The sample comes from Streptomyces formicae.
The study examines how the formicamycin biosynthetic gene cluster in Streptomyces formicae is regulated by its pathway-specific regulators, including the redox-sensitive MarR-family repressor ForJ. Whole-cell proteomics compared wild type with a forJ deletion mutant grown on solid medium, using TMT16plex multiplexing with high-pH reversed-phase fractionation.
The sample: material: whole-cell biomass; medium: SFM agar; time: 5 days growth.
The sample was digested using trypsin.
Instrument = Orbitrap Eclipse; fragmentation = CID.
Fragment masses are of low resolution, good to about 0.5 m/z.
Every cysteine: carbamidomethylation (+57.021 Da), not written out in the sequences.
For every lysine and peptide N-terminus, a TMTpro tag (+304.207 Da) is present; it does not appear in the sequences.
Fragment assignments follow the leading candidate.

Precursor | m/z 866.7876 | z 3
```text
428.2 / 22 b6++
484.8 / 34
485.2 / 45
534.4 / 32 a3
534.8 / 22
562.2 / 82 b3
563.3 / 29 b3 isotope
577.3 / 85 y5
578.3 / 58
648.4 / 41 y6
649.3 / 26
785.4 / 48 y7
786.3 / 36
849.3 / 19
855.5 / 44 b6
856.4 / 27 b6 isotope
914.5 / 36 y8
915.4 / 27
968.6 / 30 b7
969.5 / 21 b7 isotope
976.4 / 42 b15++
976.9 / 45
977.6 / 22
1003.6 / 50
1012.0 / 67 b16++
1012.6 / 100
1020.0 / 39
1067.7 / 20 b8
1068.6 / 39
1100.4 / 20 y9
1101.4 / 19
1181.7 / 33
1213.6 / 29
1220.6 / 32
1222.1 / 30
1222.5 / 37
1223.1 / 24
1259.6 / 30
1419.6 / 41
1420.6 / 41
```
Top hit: DAAPPVLVICGTWEHAPAAYR (90%)
Monoisotopic mass: 2597.3385 Da; Precursor error: +0.9 ppm; Matched intensity: 42%; Cleavages seen: 9 of 20; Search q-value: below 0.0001; Protein: AB hydrolase-1 domain-containing protein (KY5_7314c, A0A291QL91); Position in protein: 216-236; Observed mass: 2597.341 Da